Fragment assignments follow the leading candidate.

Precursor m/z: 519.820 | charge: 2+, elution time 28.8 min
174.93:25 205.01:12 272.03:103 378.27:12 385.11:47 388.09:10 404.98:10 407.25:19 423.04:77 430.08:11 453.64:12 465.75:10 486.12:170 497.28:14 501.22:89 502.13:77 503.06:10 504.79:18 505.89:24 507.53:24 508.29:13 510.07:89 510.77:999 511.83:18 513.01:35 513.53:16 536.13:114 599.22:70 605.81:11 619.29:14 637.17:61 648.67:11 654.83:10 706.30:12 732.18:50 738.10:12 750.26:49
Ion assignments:
174.93: y(1) +R
272.03: y(2) +P
385.11: y(3) +L
486.12: y(4) +T
599.22: y(5) +L
423.04: b(4)-NH3
536.13: b(5)-NH3
637.17: b(6)-NH3
750.26: b(7)-NH3
510.77: precursor-H2O++
Call: QPTLLTLPR (0.99)
PTMs: none; Formula: C47H83N13O13; Calculated mass: 1037.6233 Da; Share of listed intensity explained: 73%; Bonds covered: 5 of 8; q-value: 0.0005; Species: Homo sapiens; Residues whose order the peaks leave open: Q1-L4

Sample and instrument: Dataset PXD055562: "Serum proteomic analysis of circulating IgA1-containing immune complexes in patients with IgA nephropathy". The sample was sourced from Homo sapiens. Digestion protease: trypsin. Instrument = LTQ Orbitrap Velos. Fragment tolerance: 0.5 m/z.